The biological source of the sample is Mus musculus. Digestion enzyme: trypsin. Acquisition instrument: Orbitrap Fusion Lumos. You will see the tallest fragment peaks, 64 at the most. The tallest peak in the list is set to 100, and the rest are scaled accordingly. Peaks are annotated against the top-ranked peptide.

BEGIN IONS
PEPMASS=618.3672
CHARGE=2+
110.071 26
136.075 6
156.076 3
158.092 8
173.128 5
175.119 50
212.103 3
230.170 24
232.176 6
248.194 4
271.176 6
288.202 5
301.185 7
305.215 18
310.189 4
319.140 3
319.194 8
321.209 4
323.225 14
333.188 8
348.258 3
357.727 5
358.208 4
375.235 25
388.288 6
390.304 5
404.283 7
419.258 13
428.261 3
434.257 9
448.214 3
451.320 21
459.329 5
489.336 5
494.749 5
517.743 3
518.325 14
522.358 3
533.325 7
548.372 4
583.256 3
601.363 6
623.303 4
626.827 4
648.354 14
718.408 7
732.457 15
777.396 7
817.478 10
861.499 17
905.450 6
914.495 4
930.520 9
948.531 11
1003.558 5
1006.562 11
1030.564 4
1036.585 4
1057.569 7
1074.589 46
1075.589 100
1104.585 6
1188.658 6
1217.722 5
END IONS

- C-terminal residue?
  R, arginine.

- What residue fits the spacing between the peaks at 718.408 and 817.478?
  With a residue mass of 99.068, valine (V) matches the gap of 99.070.

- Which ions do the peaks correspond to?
  y1 = 175.119, y2 = 288.202, y3 = 375.235, y6 = 718.408, y7 = 817.478, b1 = 419.258, b2 = 518.325, b4 = 732.457, b5 = 861.499, b6 = 948.531, y1-NH3 = 158.092, y2-NH3 = 271.176, y3-NH3 = 358.208, b3-H2O = 601.363, b6-H2O = 930.520, whole tag = 305.215

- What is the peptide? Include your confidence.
  1. [TMTpro]-NVTLESLR: very high, 99%